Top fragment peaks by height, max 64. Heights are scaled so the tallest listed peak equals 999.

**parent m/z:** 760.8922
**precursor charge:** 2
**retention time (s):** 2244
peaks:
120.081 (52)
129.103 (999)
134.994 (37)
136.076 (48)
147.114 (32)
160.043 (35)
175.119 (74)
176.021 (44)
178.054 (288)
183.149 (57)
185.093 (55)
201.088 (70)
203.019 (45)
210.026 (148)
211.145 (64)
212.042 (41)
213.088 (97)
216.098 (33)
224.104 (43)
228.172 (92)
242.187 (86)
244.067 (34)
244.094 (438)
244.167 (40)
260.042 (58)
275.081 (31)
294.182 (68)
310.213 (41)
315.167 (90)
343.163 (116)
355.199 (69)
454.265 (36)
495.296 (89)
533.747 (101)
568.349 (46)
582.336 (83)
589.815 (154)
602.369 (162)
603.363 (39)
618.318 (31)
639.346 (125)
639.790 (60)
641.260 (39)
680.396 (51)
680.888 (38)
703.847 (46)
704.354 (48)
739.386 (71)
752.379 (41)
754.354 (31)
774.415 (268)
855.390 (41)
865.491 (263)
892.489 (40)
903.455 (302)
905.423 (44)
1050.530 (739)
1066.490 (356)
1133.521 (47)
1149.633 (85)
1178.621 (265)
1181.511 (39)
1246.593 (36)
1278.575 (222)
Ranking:
1. [Carbamyl]-AEVKFEGDTLVNR - 0.75
Neutral mass: 1519.770 Da
Peak labels: 175.119 [y1] | 602.369 [y5] | 774.415 [y7] | 903.455 [y8] | 1050.530 [y9] | 1178.621 [y10] | 589.815 [y10(2+)] | 639.346 [y11(2+)] | 244.094 [b2] | 343.163 [b3] | 618.318 [b5] | 216.098 [a2] | 315.167 [a3] | 752.379 [precursor-NH3(2+)] | 120.081 [F immonium]

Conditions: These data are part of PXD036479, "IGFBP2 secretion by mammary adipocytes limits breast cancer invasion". Material from Homo sapiens was analysed. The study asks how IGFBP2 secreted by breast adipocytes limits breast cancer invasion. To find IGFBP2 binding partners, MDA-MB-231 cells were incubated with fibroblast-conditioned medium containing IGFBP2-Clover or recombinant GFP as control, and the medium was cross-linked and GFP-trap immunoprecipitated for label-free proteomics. Experimental condition: material: conditioned medium; extract: GFP-trap immunoprecipitation after DTBP cross-linking. Protease used: trypsin. The peptide ions were fragmented by HCD; the mass spectrometer was Q Exactive HF.